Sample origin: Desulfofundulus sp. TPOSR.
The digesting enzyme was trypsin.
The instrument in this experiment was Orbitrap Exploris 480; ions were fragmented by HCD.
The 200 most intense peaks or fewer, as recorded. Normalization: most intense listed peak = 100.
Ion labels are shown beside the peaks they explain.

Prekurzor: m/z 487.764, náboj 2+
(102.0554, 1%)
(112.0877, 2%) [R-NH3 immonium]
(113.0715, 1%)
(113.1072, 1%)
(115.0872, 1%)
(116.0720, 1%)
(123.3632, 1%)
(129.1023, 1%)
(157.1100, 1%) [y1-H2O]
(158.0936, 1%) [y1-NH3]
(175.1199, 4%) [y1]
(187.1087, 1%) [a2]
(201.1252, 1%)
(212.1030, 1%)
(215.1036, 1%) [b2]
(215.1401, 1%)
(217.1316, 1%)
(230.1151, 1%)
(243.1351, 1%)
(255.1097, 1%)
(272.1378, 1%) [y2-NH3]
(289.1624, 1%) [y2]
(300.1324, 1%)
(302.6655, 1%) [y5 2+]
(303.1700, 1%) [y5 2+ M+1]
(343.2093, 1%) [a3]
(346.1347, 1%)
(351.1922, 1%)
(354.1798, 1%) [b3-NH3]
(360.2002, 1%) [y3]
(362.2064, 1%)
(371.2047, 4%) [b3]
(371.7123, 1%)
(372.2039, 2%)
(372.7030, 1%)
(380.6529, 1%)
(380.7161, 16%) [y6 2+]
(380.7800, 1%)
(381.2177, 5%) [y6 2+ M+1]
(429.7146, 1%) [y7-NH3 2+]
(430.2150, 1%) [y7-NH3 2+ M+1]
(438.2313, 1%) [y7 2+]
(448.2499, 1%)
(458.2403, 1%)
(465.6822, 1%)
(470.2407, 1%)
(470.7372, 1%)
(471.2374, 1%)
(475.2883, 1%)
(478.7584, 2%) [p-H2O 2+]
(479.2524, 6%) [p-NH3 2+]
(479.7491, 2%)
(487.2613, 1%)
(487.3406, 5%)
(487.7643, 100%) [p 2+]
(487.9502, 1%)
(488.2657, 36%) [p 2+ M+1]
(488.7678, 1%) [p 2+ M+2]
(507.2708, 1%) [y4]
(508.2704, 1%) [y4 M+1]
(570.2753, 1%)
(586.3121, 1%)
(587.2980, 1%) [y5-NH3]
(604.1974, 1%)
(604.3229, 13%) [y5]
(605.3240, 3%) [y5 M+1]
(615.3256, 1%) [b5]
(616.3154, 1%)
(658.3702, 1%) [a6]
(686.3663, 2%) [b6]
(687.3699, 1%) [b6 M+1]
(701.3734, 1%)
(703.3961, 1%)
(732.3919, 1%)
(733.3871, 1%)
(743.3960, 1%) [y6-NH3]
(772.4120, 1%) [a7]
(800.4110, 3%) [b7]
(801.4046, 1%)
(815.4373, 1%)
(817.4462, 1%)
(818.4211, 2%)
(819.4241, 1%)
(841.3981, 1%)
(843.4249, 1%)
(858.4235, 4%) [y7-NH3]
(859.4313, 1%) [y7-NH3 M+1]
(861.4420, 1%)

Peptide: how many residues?
Residue count: 8.

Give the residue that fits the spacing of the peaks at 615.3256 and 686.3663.
For a gap of 71.0407, the match is alanine (A), with residue mass 71.0371.

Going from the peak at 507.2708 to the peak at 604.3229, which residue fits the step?
The gap amounts to 97.0521; the matching residue is proline (P) at residue mass 97.0528.

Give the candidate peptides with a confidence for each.
1) VDRPFANR (0.99)

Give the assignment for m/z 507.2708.
m/z 507.2708 corresponds to y4, i.e. the last 4 residues (FANR), charge 1+.

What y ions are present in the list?
y1, y2, y3, y4, y5, y6 and y7.

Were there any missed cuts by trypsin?
Missed sites: 0.

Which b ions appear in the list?
b2, b3, b5, b6 and b7.